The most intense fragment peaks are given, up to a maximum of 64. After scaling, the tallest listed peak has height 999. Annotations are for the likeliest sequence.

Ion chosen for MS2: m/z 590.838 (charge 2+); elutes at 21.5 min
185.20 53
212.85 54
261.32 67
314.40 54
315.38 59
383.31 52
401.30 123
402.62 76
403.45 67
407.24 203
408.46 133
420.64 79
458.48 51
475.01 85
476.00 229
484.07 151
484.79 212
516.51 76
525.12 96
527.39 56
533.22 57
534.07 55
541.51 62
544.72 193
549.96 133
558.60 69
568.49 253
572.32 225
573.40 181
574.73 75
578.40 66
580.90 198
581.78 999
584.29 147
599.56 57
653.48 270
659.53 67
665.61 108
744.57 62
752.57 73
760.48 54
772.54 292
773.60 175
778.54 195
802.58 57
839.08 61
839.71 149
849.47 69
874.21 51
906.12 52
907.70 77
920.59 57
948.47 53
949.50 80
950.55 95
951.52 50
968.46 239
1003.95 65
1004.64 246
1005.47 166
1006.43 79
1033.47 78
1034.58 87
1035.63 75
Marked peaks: y2 +NK = 261.32, y5 +IAA = 516.51, y6 +H = 653.48, y7 +V = 752.57, y8 +S = 839.71, y9 +E = 968.46, y9++ = 484.79, y10++ +L = 541.51, b6 = 665.61, b7 +I = 778.54, b8 +A = 849.47, b9 +A = 920.59, b10 +N = 1034.58, y3-NH3 = 315.38, y9-H2O = 950.55, y9-H2O++ = 476.00, b7-H2O = 760.48, a2 = 185.20, a4 = 401.30, precursor-H2O++ = 581.78
Shortlist:
1. VLESVHIAANK | near certain
Chemical formula: C52H89N15O16; Explained intensity: 41%; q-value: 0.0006; Observed mass: 1179.661 Da

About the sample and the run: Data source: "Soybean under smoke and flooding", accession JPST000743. The sample: organism: Glycine max. The peptides come from proteins digested with trypsin. Measurements were performed with LTQ Orbitrap as the instrument. Fragments were measured at unit resolution, so match them within 0.5 m/z.